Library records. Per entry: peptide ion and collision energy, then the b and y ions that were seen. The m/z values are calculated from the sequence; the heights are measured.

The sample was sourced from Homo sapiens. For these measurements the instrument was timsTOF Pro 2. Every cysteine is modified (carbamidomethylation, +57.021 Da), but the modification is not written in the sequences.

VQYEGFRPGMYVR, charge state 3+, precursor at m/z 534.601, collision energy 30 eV
228.134|41% b(2)
391.198|48% b(3)
437.251|47% y(3)
439.737|42% y(7)²⁺
541.782|53% y(9)²⁺
606.303|65% y(10)²⁺
625.313|11% y(5)
687.835|81% y(11)²⁺
722.365|100% y(6)
751.864|71% y(12)²⁺

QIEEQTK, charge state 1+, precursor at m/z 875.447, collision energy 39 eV
376.219|25% y(3)
505.262|100% y(4)
628.294|18% b(5)
634.304|89% y(5)
729.341|39% b(6)

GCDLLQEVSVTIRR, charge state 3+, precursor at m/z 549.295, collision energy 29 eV
333.086|95% b(3)
415.764|100% y(7)²⁺
480.285|44% y(8)²⁺
544.315|26% y(9)²⁺
545.352|56% y(4)
600.857|54% y(10)²⁺
644.420|24% y(5)
657.399|57% y(11)²⁺
714.912|85% y(12)²⁺
731.452|64% y(6)
959.563|21% y(8)

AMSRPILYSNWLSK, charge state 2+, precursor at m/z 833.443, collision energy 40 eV
290.117|69% b(3)
347.229|62% y(3)
446.218|58% b(4)
533.308|77% y(4)
647.351|25% y(5)
656.355|51% b(6)
734.383|45% y(6)
769.439|100% b(7)
932.502|57% b(8)
1019.534|62% b(9)
1133.577|73% b(10)
1220.667|67% y(10)
1319.656|68% b(11)
1432.741|93% b(12)
1519.773|11% b(13)

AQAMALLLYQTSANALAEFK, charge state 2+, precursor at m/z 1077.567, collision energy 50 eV
294.181|78% y(2)
473.218|82% b(5)
494.261|54% y(4)
699.386|20% b(7)
975.533|22% b(9)
1051.542|22% y(10)
1179.600|100% y(11)
1342.664|24% y(12)

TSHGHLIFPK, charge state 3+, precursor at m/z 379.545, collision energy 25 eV
244.166|72% y(2)
326.146|87% b(3)
377.734|71% y(6)²⁺
383.167|42% b(4)
391.234|88% y(3)
504.318|16% y(4)
520.226|100% b(5)
617.402|42% y(5)
633.310|51% b(6)
746.394|38% b(7)
754.461|33% y(6)
811.482|32% y(7)

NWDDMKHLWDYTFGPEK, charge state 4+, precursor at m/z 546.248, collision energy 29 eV
276.155|62% y(2)
301.130|29% b(2)
373.208|45% y(3)
416.156|24% b(3)
430.230|89% y(4)
531.183|58% b(4)
577.298|27% y(5)
628.303|21% y(10)²⁺
671.288|22% b(10)²⁺
678.346|100% y(6)
841.409|40% y(7)
956.436|10% y(8)
1255.599|47% y(10)
1341.568|24% b(10)

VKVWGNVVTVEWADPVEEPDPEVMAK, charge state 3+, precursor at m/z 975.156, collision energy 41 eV
349.190|44% y(3)
670.824|75% y(12)²⁺
674.354|15% y(6)
684.383|30% b(6)
783.451|42% b(7)
792.414|89% b(14)²⁺
882.520|94% b(8)
886.434|15% y(8)
954.996|75% b(17)²⁺
983.567|66% b(9)
1015.477|39% y(9)
1082.636|100% b(10)
1144.519|28% y(10)
1211.678|15% b(11)
1340.640|62% y(12)
1455.667|28% y(13)
1468.795|48% b(13)